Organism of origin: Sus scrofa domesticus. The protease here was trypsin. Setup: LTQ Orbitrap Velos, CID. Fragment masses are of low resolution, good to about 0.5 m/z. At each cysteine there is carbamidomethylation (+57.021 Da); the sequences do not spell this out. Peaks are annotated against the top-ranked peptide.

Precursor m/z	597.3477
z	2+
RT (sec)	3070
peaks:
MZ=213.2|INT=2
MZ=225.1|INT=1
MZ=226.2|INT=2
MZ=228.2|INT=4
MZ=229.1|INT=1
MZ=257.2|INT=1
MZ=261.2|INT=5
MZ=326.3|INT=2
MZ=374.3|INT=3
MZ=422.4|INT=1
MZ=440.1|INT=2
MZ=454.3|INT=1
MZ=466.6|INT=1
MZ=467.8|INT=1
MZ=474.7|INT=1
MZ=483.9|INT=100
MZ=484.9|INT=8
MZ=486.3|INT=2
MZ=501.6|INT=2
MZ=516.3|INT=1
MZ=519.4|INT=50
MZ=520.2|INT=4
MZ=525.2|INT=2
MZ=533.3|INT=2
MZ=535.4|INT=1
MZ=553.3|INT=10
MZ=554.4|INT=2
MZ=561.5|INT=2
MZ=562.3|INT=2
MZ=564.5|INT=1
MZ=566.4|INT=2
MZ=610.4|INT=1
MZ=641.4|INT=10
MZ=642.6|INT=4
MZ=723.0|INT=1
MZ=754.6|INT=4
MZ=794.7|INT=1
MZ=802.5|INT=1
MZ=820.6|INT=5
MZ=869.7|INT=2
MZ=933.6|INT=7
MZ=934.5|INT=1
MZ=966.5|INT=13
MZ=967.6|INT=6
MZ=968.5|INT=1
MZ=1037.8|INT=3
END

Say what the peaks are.
ion	m/z
y9^2	483.9
y10^2	519.4
y9	966.5
y6	641.4
b6	553.3
b10	933.6
y9 isotope	967.6
b9	820.6
y2	261.2
b3	228.2
y7	754.6
y6 isotope	642.6
y3	374.3
y10	1037.8
y8	869.7
b6 isotope	554.4
b10 isotope	934.5

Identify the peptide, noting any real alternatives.
GVAPDIGPIINK (0.99)

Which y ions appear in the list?
y2, y3, y6, y7, y8, y9 and y10.